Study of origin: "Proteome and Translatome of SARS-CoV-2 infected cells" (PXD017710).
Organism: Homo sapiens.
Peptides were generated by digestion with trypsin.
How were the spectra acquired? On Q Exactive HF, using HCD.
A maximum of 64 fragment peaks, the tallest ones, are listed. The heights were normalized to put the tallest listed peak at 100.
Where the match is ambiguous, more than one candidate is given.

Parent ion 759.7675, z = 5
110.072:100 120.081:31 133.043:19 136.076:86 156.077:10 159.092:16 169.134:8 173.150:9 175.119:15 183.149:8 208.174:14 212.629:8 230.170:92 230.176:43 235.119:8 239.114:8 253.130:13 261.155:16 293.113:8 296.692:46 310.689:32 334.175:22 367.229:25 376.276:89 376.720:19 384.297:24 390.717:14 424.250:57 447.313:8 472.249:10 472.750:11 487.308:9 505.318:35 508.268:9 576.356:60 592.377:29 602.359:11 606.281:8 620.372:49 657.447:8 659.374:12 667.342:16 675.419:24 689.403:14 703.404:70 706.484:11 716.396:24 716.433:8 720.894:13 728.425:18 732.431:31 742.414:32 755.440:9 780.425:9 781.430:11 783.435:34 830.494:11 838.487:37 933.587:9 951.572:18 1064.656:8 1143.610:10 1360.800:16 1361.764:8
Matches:
  (+229.16)-HGPVYEDDC(+57.02)FGC(+57.02)LSWSHSETHLLYVAEK(+229.16), probability 90%
Formula: C164[13C]8H250N40[15N]2O51S2; Precursor error: +2.6 ppm; Intensity explained: 61%; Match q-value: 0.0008; Source protein: Acylamino-acid-releasing enzyme (APEH, P13798); Observed mass: 3793.801 Da; Order taken from the database: E6-H21
Identified fragments:
376.276	y1
505.318	y2
576.356	y3
675.419	y4
838.487	y5
951.572	y6
1064.656	y7
367.229	b1
424.250	b2
212.629	b2++
261.155	b3++
620.372	b4
310.689	b4++
783.435	b5
487.308	y2-H2O
602.359	b4-H2O
592.377	a4
755.440	a5
239.114	int. TH
293.113	int. YE
334.175	int. YVA
110.072	Imm-H
120.081	Imm-F
133.043	Imm-C(cam)
136.076	Imm-Y
159.092	Imm-W
230.170	cleaved tag